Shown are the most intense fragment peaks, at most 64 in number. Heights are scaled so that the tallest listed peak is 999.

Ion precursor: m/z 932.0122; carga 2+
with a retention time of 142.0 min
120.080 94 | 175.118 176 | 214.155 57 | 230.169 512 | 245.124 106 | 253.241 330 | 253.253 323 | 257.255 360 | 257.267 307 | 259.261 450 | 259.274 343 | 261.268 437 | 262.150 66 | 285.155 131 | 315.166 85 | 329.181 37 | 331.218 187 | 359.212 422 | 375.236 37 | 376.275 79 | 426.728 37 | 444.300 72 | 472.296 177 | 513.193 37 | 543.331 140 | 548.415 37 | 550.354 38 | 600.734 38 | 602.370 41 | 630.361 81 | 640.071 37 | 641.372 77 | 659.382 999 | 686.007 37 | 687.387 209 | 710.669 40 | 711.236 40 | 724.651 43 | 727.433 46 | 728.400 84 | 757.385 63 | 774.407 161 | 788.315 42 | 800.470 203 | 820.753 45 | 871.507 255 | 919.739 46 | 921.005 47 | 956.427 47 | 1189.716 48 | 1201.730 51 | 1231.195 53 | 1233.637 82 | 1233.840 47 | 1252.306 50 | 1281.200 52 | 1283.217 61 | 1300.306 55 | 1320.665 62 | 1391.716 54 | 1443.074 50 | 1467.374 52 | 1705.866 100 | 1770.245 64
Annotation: 175.118 (y1 +R); 262.150 (y2 +S); 375.236 (y3 +I); 659.382 (y6 +GVQ); 774.407 (y7 +N(deam)); 1391.716 (y14); 359.212 (b1 +(tmt)-E); 472.296 (b2 +L); 543.331 (b3 +A); 630.361 (b4 +S); 687.387 (b5 +G); 800.470 (b6 +L); 871.507 (b7 +A); 245.124 (y2-NH3); 641.372 (y6-H2O); 757.385 (y7-NH3); 331.218 (a1); 444.300 (a2); 602.370 (a4); 285.155 (internal-GVQ); 329.181 (internal-QIS); 120.080 (Imm-F); 230.169 (whole tag)
Peptide: (tmt)-ELASGLAFAN(deam)GVQISR [0.99]
Molecular formula: C79[13C]4H136N21[15N]O26
Monoisotopic mass: 1862.0101 Da
Precursor mass error: -0.1 ppm
Cleavages seen: 12 of 15
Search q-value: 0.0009
Protein match: Strictosidine synthase conserved region domain-containing protein (MGAL_10B056533, A0A8B6FWT2)
Residues: 243-258
Organism: Mytilus galloprovincialis
Observed mass: 1862.010 Da
Order not shown by the fragments: F8-A9, G11-Q13

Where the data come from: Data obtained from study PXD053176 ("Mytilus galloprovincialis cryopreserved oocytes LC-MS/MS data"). Derived from Mytilus galloprovincialis. Enzyme: trypsin. Spectra from LTQ Orbitrap Elite.